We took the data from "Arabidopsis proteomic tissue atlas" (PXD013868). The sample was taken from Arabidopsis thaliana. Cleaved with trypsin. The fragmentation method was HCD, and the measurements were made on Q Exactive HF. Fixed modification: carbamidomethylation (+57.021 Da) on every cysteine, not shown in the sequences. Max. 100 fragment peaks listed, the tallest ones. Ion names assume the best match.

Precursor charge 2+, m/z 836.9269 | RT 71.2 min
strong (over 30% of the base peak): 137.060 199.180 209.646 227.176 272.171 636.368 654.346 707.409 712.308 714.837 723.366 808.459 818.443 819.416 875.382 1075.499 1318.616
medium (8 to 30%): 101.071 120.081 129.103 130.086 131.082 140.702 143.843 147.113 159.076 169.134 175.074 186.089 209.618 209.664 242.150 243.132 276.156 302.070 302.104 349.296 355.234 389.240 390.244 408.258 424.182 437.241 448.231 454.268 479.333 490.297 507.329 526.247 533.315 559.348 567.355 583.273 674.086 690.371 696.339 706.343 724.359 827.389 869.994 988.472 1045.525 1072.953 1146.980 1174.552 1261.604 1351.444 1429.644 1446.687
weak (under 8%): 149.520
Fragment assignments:
mz,ion
147.113,y1 +K
276.156,y2 +E
526.247,y4 +SY
583.273,y5 +G
712.308,y6 +E
875.382,y7 +Y
988.472,y8 +L
1075.499,y9 +S
1174.552,y10 +V
1261.604,y11 +S
1318.616,y12 +G
1446.687,y13 +Q
227.176,b2 +LL
355.234,b3 +Q
129.103,y1-H2O
130.086,y1-NH3
1429.644,y13-NH3
714.837,y13-H2O^2+
199.180,a2
101.071,imm. Q
First choice: LLQGSVSLYEGSYEK
Conf.: 99%
Mods: none
Calculated mass: 1671.8356 Da
Precursor mass error: +2.2 ppm
Neutral mass: 1671.839 Da